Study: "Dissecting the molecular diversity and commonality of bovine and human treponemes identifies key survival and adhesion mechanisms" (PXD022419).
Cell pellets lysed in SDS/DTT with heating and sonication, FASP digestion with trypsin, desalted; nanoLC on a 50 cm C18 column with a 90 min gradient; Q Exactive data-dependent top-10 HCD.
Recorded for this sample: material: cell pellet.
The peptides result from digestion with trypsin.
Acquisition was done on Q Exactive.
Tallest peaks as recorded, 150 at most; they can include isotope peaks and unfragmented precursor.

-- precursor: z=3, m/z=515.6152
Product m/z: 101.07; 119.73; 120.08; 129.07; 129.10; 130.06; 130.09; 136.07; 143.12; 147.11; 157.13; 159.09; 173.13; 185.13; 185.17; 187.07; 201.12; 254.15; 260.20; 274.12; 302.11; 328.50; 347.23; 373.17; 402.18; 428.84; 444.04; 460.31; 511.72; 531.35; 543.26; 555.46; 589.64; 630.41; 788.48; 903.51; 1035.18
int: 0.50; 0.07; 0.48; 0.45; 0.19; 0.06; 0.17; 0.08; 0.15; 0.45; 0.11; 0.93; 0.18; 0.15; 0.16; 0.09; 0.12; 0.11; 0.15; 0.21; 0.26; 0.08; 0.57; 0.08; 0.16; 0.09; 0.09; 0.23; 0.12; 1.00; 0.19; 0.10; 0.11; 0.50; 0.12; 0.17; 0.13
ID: GADWLVDSAVALSLK [99%]
Precursor mass error: -0.5 ppm
Intensity explained: 78%
Bond coverage: 10 of 14
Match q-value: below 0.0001
Source protein: Sodium/calcium exchanger membrane region domain-containing protein (HMPREF9195_00086, A0AA87TG00)
Measured neutral mass: 1543.824 Da
Fragment matches:
147.11	y1
260.20	y2
347.23	y3
460.31	y4
531.35	y5
630.41	y6
788.48	y8
903.51	y9
129.07	b2
543.26	b5
129.10	y1-18
130.09	y1-17
101.07	a2
157.13	int(AL-28)
173.13	int(LS-28)
185.13	int(AL)
187.07	int(AD)
201.12	int(LS)
274.12	int(DW-28)
302.11	int(DW)
373.17	int(VDSA)
159.09	W immonium